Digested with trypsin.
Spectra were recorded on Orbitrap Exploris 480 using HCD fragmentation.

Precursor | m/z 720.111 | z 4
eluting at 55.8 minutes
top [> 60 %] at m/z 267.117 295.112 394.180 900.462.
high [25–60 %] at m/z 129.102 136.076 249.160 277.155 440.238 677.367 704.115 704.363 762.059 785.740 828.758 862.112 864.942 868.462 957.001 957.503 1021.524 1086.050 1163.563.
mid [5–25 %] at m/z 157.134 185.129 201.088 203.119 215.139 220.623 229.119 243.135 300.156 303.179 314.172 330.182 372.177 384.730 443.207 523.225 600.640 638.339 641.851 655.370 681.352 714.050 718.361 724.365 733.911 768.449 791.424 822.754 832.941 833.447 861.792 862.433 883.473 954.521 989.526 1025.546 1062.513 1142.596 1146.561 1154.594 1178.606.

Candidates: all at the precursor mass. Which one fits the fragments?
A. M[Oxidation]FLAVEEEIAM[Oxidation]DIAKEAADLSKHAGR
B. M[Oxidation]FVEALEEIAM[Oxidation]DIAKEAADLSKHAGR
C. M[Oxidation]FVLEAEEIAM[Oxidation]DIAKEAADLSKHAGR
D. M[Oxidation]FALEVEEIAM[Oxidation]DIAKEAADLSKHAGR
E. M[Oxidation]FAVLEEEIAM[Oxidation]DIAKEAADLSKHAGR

Candidate B, M[Oxidation]FVEALEEIAM[Oxidation]DIAKEAADLSKHAGR. b and y ions matched in the spectrum: 25 for A, 30 for B, 27 for C, 25 for D and 25 for E.

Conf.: 99%
Labelled peaks: 267.117 [a2], 900.462 [y17++], 394.180 [b3], 295.112 [b2], 704.363 [parent-CH4SO++++ isotope], 957.503 [y18++ isotope], 1021.524 [y19++], 1086.050 [y20++], 440.238 [y4], 828.758 [y23+++], 957.001 [y18++], 868.462 [y17-CH4SO++], 704.115 [parent-CH4SO++++], 864.942 [y16++], 762.059 [y21+++], 677.367 [y13++], 785.740 [y22+++], 724.365 [y20+++], 791.424 [y15++], 655.370 [y6], 681.352 [y19+++], 384.730 [y7++], 229.119 [int(VE)], 243.135 [int(LE)], 638.339 [y18+++], 600.640 [y17+++], 300.156 [int(VEA)], 1142.596 [y21++], 201.088 [int(EA)], 215.139 [int(LE-CO)], 989.526 [y19-CH4SO++], 833.447 [y16-CH4SO++ isotope], 641.851 [y12++], 954.521 [y9], 372.177 [int(LEE)], 832.941 [y16-CH4SO++], 768.449 [y7], 733.911 [y14++], 314.172 [int(EAL)], 883.473 [y8], 523.225 [b4], 185.129 [int(AL)], 330.182 [b3-CH4SO], 220.623 [y4++], 1025.546 [y10], 303.179 [y3], 1154.594 [y11], 1146.561 [b21-H2O++], 157.134 [int(AL-CO)]